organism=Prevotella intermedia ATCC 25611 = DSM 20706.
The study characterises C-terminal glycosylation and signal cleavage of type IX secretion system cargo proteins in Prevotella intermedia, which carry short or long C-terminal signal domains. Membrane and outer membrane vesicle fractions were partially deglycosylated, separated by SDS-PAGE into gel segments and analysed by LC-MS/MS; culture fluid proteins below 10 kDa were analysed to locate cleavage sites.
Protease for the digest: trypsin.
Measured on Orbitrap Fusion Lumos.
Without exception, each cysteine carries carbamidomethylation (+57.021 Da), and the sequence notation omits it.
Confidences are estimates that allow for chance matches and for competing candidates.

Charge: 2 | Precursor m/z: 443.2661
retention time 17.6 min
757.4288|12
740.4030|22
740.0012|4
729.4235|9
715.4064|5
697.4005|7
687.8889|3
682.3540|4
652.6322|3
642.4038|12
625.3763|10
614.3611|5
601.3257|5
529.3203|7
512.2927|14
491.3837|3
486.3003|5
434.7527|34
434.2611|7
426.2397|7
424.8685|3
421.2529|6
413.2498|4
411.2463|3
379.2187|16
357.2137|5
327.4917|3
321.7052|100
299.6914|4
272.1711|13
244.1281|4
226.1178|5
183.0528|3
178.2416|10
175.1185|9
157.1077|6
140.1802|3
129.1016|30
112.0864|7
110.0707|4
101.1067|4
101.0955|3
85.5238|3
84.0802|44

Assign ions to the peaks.
imm K-NH3 84.0802
a(1) 101.1067
imm R-NH3 112.0864
y(1)-H2O 157.1077
y(1) 175.1185
b(2)-H2O 226.1178
b(2) 244.1281
y(2) 272.1711
y(5)^2+ 321.7052
b(3) 357.2137
y(6)^2+ 379.2187
y(3)-NH3 411.2463
prec-H2O^2+ 434.2611
prec-NH3^2+ 434.7527
y(4)-NH3 512.2927
y(4) 529.3203
b(5) 614.3611
y(5)-NH3 625.3763
y(5) 642.4038
y(6)-NH3 740.4030
y(6) 757.4288

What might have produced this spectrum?
1. KDITRPR, probability 0.99